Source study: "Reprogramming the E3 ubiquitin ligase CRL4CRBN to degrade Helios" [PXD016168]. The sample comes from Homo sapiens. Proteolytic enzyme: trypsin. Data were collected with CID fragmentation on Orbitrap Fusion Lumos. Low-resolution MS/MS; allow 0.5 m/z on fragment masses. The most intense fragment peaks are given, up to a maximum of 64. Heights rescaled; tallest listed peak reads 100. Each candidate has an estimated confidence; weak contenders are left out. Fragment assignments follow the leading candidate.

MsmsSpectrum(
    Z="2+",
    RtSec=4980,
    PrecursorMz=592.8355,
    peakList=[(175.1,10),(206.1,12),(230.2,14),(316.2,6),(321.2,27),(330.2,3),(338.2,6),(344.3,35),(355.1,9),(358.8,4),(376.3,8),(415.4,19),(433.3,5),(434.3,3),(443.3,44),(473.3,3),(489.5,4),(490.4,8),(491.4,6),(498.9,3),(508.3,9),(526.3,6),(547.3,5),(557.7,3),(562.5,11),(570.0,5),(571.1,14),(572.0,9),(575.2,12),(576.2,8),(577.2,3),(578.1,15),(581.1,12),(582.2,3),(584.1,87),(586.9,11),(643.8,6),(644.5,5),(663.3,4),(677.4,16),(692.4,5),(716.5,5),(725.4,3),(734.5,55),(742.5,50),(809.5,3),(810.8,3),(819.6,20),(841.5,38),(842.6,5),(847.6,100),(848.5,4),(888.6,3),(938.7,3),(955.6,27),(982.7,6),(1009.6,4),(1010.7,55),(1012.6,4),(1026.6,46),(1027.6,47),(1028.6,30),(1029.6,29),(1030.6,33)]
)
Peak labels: y1 +R = 175.1, y2 +Y = 338.2, y4 +GI = 508.3, y6 +FS = 742.5, y7 +V = 841.5, b1 +(tmt)-N = 344.3, b2 +V = 443.3, b4 +FS = 677.4, b5 +G = 734.5, b6 +I = 847.6, b7 +Y = 1010.7, y2-17 = 321.2, y3-18 = 433.3, y4-18 = 490.4, y6-17 = 725.4, b5-18 = 716.5, a1 = 316.2, a2 = 415.4, a3 = 562.5, a7 = 982.7, p-18(2+) = 584.1, y7 isotope = 842.6, b6 isotope = 848.5
Sequence: (tmt)-NVFSGIYR
Est. probability: 99%
Could also be: none found
Calculated monoisotopic mass: 1183.6552 Da
Share of listed intensity explained: 57%
Source protein: Plasma membrane calcium-transporting ATPase 4 (ATP2B4, P23634)
Residues: 986-993
Residues whose order the peaks leave open: F3-S4